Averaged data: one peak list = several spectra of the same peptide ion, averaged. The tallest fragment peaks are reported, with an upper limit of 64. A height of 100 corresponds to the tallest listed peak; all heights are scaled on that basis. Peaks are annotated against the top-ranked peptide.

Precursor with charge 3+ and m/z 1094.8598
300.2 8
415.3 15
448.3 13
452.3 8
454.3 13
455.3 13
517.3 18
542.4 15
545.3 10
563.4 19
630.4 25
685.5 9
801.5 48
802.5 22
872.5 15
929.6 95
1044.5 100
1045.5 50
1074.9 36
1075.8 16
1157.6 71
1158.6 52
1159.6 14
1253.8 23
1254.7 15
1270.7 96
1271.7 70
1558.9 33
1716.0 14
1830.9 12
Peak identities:
1044.5 y10
1270.7 y12
929.6 y9
1157.6 y11
1271.7 y12 iso1
1158.6 y11 iso1
1045.5 y10 iso1
801.5 y7
1074.9 y21(2+)
630.4 b6-18
1253.8 y25(2+)
802.5 y7 iso1
563.4 y5
872.5 y8
1716.0 y17
448.3 a4
1830.9 y18
545.3 y5-18
685.5 y13(2+)
Candidate: SQFLTAEEASALGFDSASTVLIDGAHTEESAK
Estimated confidence: 0.90
Monoisotopic mass: 3281.5576 Da | Explained intensity: 82% | Backbone bonds with an ion: 12 of 31 | Stretches of unproven order: S1-E7, E8-A11, L12-F14, S16-T19, H26-T27, E28-K32

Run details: Taxonomy: Zea mays. Note that fragmentation was by HCD. Fragment tolerance: 0.5 m/z.